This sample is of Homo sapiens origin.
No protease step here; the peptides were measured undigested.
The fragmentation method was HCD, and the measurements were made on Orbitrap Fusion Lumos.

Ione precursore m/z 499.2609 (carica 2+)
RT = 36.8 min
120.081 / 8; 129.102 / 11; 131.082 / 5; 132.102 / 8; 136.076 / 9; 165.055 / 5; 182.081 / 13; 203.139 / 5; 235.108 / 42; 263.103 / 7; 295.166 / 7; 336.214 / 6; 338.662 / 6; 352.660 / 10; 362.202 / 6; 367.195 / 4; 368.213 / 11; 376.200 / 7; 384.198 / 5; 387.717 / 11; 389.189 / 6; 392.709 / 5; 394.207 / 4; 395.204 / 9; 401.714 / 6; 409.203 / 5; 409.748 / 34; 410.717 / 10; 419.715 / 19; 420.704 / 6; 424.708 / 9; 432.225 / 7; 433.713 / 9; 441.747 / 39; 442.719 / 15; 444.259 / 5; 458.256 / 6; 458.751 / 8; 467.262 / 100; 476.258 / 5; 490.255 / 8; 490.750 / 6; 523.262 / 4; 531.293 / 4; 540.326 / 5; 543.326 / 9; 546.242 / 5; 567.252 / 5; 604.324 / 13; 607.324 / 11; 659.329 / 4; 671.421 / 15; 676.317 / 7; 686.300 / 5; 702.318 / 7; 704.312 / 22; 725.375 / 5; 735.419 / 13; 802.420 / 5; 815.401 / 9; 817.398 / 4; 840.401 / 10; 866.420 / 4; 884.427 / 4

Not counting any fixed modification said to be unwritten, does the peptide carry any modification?
Yes, this peptide carries oxidation on M5.

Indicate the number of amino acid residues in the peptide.
8 residues.

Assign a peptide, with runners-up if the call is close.
DFKRM[Oxidation]TAL [99%]

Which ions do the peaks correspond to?
y1 = 132.10 | y2 = 203.14 | y5 = 607.32 | y6 = 735.42 | y6 2+ = 368.21 | y7 2+ = 441.75 | b2 = 263.10 | b7 = 866.42 | b7 2+ = 433.71 | y5-CH4SO = 543.33 | y6-CH4SO = 671.42 | y6-CH4SO 2+ = 336.21 | y7-CH4SO 2+ = 409.75 | b5-H2O 2+ = 338.66 | b6-H2O 2+ = 389.19 | b7-CH4SO = 802.42 | b7-H2O 2+ = 424.71 | a2 = 235.11 | precursor-CH4SO 2+ = 467.26 | precursor-H2O 2+ = 490.26 | precursor-NH3 2+ = 490.75 | imm(F) = 120.08

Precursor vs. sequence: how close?
The deviation from the calculated m/z of 499.2604 is +1.0 ppm.

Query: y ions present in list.
y1, y2, y5, y6 and y7.

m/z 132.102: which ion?
The peak at m/z 132.102 belongs to y1, i.e. the last residue (L), charge 1+.